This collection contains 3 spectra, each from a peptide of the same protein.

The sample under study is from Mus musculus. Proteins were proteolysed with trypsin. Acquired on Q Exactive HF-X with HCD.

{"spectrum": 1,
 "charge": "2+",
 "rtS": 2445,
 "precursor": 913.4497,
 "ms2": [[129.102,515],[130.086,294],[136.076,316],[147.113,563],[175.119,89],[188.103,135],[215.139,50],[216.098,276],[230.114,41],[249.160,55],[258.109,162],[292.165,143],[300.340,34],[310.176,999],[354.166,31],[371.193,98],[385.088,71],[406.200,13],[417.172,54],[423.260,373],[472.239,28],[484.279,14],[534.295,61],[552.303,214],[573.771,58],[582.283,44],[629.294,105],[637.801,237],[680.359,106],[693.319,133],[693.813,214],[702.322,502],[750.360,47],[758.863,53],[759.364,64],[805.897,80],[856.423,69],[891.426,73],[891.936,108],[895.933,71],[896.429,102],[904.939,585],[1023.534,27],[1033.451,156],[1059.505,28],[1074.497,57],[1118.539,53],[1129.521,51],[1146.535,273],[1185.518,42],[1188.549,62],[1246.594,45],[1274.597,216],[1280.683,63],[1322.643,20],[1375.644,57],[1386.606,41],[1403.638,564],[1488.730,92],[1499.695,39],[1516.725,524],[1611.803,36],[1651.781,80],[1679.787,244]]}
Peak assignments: y1-H2O+ 129.10, y1-NH3+ 130.09, imm(Y) 136.08, y1+ 147.11, a2+ 188.10, internal TL 215.14, b2+ 216.10, internal QE-CO 230.11, internal QE 258.11, y2-H2O+ 292.17, y2+ 310.18, internal LQE 371.19, b4+ 417.17, y3+ 423.26, internal ETLQ 472.24, internal LQEL 484.28, y4-H2O+ 534.30, y4+ 552.30, b10++ 573.77, b11-NH3++ 629.29, b11++ 637.80, y5+ 680.36, b12-H2O++ 693.32, b12-NH3++ 693.81, b12++ 702.32, b13++ 758.86, b13++ isotope 759.36, y13++ 805.90, y14++ 856.42, precursor-NH3++ 904.94, y8+ 1023.53, b9+ 1033.45, a10+ 1118.54, b10-NH3+ 1129.52, b10+ 1146.54, a11+ 1246.59, b11+ 1274.60, y10+ 1280.68, a12+ 1375.64, b12-NH3+ 1386.61, b12+ 1403.64, a13+ 1488.73, b13-NH3+ 1499.70, b13+ 1516.73, a14+ 1651.78, b14+ 1679.79
Match: NTNSETRETLQELYK - very strong

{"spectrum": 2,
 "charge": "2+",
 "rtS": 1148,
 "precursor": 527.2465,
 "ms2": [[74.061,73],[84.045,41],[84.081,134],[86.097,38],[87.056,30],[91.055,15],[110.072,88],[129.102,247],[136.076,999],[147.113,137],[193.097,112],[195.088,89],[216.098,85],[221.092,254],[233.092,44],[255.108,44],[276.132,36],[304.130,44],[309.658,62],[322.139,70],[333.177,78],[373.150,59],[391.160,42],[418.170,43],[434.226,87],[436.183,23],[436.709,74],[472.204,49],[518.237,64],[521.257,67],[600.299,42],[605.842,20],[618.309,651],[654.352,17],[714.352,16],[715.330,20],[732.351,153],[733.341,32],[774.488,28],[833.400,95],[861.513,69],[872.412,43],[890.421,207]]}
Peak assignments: imm(T) 74.06, imm(E-H2O) 84.05, imm(K-NH3) 84.08, imm(N) 87.06, y1-H2O+ 129.10, imm(Y) 136.08, y1+ 147.11, a2+ 193.10, internal TN 216.10, b2+ 221.09, b3-H2O+ 304.13, y6++ 309.66, b3+ 322.14, y3+ 333.18, b4-H2O+ 418.17, y4+ 434.23, b4+ 436.18, y9-H2O++ 436.71, internal PSTGE 472.20, precursor-H2O++ 518.24, y5+ 521.26, y6-H2O+ 600.30, y6+ 618.31, y7-NH3+ 715.33, y7+ 732.35, y8+ 833.40, y9-H2O+ 872.41, y9+ 890.42
Match: YGTNPSTGEK - very strong

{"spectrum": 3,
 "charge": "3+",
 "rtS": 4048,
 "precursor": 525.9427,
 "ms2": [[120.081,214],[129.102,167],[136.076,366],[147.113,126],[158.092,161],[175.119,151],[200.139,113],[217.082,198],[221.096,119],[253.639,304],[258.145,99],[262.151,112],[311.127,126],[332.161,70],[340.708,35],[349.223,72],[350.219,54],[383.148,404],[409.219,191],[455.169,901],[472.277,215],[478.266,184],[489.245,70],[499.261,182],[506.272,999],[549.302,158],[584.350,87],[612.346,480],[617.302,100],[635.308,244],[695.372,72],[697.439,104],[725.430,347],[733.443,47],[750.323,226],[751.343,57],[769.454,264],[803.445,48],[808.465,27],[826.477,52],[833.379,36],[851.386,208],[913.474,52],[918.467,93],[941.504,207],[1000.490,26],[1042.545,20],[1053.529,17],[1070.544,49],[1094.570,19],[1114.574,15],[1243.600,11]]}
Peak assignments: imm(F) 120.08, y1-NH3+ 158.09, y1+ 175.12, a2+ 200.14, internal TD 217.08, y4++ 253.64, y2+ 262.15, internal PFS 332.16, y3+ 409.22, y4-NH3+ 489.25, b4+ 499.26, y4+ 506.27, a5+ 584.35, b5+ 612.35, y5-H2O+ 617.30, y5+ 635.31, a6+ 697.44, b6+ 725.43, b7-H2O+ 808.47, b7+ 826.48, y7-H2O+ 833.38, y7+ 851.39, b8+ 941.50, a9+ 1042.55, b9-NH3+ 1053.53, b9+ 1070.54
Match: NLRDLLTDEPFSR - very strong

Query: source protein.
RING-type E3 ubiquitin-protein ligase PPIL2 (Ppil2, Q9D787).

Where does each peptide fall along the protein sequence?
YGTNPSTGEK (73-82), NLRDLLTDEPFSR (140-152), NTNSETRETLQELYK (199-213).

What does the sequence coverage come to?
7% of the sequence (38 out of 521 residues).